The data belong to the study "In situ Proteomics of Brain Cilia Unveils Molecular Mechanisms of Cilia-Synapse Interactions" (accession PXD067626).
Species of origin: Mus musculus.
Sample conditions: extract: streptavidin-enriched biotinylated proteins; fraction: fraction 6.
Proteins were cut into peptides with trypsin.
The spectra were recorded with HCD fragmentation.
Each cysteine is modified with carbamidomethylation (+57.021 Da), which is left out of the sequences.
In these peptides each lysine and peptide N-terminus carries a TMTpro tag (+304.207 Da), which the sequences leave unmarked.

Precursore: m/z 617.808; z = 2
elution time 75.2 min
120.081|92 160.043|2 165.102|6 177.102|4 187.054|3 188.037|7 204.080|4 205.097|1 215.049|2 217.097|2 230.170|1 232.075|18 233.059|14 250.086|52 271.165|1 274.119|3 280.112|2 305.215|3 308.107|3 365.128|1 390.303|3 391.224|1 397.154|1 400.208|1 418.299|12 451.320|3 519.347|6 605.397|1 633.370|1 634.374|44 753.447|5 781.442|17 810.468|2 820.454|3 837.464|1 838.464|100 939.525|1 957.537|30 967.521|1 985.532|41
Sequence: LTDFGFCA - 99%
Modified residues: only the fixed ones; Molecular formula: C50[13C]7H84N10[15N]2O16S; Calculated monoisotopic mass: 1233.6025 Da; Intensity explained: 89%; Precursor neutral mass: 1233.601 Da; Specificity: one end was not made by the enzyme; Residues whose order the peaks leave open: C7-A8
Ions assigned:
120.081,imm F
177.102,FG-CO internal
205.097,FG internal
232.075,y(2)-H2O
250.086,y(2)
280.112,FC-CO internal
305.215,intact tag
308.107,FC internal
365.128,GFC internal
390.303,a(1)
397.154,y(3)
418.299,b(1)
519.347,b(2)
634.374,b(3)
753.447,a(4)
781.442,b(4)
810.468,a(5)
820.454,b(5)-H2O
838.464,b(5)
957.537,a(6)
967.521,b(6)-H2O
985.532,b(6)